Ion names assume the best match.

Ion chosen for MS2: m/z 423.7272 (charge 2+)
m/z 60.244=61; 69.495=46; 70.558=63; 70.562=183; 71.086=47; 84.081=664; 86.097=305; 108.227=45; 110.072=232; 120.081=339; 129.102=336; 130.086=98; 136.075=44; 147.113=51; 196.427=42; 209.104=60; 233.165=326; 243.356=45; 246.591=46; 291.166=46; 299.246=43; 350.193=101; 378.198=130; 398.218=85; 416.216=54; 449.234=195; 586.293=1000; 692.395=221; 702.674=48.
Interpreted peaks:
ion	m/z
Imm-K-NH3	84.081
Imm-L/I	86.097
Imm-H	110.072
Imm-F	120.081
y1-H2O+	129.102
y1-NH3+	130.086
y1+	147.113
int HA	209.104
a2+	233.165
y3+	291.166
y7++	350.193
y4+	378.198
b3+	398.218
y5+	449.234
y6+	586.293
Proposed peptide: FIHASSGK (0.99)
PTMs: none
Calculated mass: 845.4396 Da
Precursor error: +0.3 ppm
Explained intensity: 80%
Cleavages seen: 6 of 7
Residues whose order the peaks leave open: S6-G7

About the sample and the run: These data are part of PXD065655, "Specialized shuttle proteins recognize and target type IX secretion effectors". Species: Flavobacterium johnsoniae. Recorded for this sample: strain: CJ1827 (streptomycin-resistant derivative of ATCC 17061); material: cell lysate; medium: Casitone Yeast Extract (CYE); extract: anti-GFP co-immunoprecipitation after DSSO cross-linking. Protein digestion was performed with trypsin. Instrument used: Q Exactive Plus. Fragments with a clear isotope pattern were recalculated as singly charged ions.